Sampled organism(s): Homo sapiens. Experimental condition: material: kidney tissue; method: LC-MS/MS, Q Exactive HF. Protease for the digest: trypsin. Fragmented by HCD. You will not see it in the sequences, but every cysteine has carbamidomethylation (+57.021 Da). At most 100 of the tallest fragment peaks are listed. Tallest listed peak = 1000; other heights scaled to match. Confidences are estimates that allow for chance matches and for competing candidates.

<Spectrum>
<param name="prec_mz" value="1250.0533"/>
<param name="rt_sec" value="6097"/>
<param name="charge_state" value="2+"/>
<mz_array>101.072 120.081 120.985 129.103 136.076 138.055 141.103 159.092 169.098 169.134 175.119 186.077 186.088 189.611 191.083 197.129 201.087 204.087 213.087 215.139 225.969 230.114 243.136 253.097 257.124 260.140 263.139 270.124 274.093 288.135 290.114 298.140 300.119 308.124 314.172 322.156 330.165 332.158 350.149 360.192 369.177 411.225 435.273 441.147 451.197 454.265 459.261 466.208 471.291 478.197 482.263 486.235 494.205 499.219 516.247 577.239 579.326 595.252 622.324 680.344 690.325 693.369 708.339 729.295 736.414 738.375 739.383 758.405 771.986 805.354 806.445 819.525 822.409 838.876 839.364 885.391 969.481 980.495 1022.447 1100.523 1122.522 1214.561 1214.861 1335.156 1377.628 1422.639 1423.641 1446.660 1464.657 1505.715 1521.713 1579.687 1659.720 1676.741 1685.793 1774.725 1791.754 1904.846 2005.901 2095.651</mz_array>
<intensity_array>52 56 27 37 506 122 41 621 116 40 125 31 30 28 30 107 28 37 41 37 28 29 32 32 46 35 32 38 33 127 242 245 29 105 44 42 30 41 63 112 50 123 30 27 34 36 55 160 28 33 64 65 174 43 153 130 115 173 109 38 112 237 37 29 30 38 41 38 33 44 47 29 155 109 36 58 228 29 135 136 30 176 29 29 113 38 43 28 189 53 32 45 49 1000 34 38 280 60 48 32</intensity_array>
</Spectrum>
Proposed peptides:
1. GSYWTLDPDSYNMFENGSFLR, almost certain
Mods: none; Formula: C113H155N27O36S; Share of listed intensity explained: 69%; Bond coverage: 16 of 20; Precursor neutral mass: 2498.092 Da; Residues whose order the peaks leave open: G1-Y3, G17-S18, F19-L20
Annotation:
  120.081 imm. F
  136.076 imm. Y
  159.092 imm. W
  175.119 y1
  197.129 internal TL-H2O
  213.087 internal DP
  215.139 internal TL
  260.140 internal WT-CO
  270.124 internal WT-H2O
  288.135 internal WT
  290.114 b3-H2O
  300.119 internal PDS
  308.124 b3
  322.156 internal YW-CO
  330.165 internal TLD
  350.149 internal YW
  435.273 y3
  451.197 internal YWT
  466.208 a4
  494.205 b4
  516.247 internal WTLD
  577.239 b5-H2O
  579.326 y5
  595.252 b5
  680.344 a6
  690.325 b6-H2O
  693.369 y6
  708.339 b6
  805.354 b7-H2O
  822.409 y7
  838.876 y14^2
  969.481 y8
  1100.523 y9
  1214.561 y10
  1377.628 y11
  1446.660 y12-H2O
  1464.657 y12
  1579.687 y13
  1659.720 y14-NH3
  1676.741 y14
  1791.754 y15
  1904.846 y16
  2005.901 y17